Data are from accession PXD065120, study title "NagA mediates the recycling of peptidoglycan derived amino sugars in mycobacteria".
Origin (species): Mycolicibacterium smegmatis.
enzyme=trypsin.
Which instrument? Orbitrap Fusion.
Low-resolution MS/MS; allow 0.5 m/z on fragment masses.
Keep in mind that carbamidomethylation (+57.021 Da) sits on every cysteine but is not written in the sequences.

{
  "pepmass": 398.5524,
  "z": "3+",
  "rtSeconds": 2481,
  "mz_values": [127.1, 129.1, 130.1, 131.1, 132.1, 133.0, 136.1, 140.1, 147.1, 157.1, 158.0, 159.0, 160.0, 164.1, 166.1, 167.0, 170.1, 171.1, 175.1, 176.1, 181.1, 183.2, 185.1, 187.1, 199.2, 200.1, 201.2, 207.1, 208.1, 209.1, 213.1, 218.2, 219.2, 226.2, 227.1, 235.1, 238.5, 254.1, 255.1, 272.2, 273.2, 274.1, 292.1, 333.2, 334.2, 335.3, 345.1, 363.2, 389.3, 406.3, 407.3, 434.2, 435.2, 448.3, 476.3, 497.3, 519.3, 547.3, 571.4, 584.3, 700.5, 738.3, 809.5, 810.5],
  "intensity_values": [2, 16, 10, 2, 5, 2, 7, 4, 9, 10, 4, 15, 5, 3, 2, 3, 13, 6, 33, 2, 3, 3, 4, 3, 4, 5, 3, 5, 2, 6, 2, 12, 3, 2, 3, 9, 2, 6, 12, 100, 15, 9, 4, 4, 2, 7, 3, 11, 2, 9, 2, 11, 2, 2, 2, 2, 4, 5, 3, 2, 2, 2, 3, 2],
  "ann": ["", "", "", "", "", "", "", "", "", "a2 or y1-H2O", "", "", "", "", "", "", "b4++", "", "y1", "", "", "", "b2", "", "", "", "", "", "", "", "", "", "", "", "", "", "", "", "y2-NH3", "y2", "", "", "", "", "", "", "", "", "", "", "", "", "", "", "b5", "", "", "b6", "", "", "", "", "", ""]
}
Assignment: IAGPHALFDPR (98%)
Elemental formula: C55H84N16O14
Error: +0.1 ppm
Backbone bonds with an ion: 6 of 10
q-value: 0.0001
Protein match: Enoyl-CoA hydratase (MSMEG_4709, A0R1D1)
Residues: 117-127
Taxon: Mycolicibacterium smegmatis
Measured neutral mass: 1192.635 Da
Residues whose order the peaks leave open: I1-A2, G3-P4, L7-D9